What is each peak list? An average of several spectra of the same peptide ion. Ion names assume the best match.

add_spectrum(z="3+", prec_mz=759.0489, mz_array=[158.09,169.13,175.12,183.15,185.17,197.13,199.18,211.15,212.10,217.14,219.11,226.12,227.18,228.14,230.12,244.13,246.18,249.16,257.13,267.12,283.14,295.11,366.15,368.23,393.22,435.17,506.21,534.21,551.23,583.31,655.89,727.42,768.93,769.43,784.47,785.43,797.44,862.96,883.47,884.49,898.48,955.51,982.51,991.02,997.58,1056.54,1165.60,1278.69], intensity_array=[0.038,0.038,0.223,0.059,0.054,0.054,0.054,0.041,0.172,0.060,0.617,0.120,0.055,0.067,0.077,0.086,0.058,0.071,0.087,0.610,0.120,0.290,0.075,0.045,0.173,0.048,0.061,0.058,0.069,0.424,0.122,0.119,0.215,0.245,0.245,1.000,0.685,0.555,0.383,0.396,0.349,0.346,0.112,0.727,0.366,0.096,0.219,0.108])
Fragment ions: y_1-17 = 158.09, y_1 = 175.12, PI-28 internal = 183.15, PI internal = 211.15, AGP internal = 226.12, ANA internal = 257.13, a_2 = 267.12, b_2 = 295.11, b_3 = 366.15, y_3-17 = 368.23, b_5-17 = 534.21, b_5 = 551.23, y_13^2 = 655.89, y_15^2 = 768.93, y_15^2 isotope = 769.43, y_8 = 784.47, y_16^2 = 797.44, y_17^2 = 862.96, y_18^2 = 898.48, y_19^2 = 955.51, y_20-17^2 = 982.51, y_20^2 = 991.02, y_21^2 = 1056.54
Leading candidate: YMANAMGPEGVRVN[+0.9840]AISAGPIR (good)
PTMs: deamidation on N14
Monoisotopic mass: 2274.1249 Da
Bonds covered: 10 of 21
From protein: Enoyl-[acyl-carrier-protein] reductase [NADH] FabI (fabI, P0AEK4)
Residues: 172-193
Species: Escherichia coli

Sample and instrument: The sample is from Escherichia coli. Note that fragmentation was by HCD.